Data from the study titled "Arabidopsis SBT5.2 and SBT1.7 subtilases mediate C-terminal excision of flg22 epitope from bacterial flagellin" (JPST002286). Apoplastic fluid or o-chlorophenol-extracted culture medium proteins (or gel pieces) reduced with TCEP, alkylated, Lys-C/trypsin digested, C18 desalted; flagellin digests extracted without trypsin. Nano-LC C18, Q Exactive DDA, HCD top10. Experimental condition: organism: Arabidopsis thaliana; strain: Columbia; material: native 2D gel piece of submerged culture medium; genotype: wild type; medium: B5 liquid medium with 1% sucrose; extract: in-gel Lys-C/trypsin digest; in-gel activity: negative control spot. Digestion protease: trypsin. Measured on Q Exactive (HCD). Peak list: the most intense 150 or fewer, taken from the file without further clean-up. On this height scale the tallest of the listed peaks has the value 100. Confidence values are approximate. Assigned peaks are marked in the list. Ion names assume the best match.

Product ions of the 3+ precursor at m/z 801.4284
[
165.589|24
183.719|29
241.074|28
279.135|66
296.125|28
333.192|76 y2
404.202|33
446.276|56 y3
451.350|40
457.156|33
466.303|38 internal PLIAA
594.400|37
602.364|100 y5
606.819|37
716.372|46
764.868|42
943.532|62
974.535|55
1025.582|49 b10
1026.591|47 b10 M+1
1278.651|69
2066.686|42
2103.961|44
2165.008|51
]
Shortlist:
#1 TC[+57.0215]GLKPLIAAVGSC[+57.0215]C[+57.0215]LVGVIWK [probable, 90%]
PTMs: carbamidomethylation on C2, carbamidomethylation on C14 and carbamidomethylation on C15
Molecular formula: C107H180N28O28S3
Matched intensity: 32%
Cleavages seen: 4 of 21
Measured neutral mass: 2401.263 Da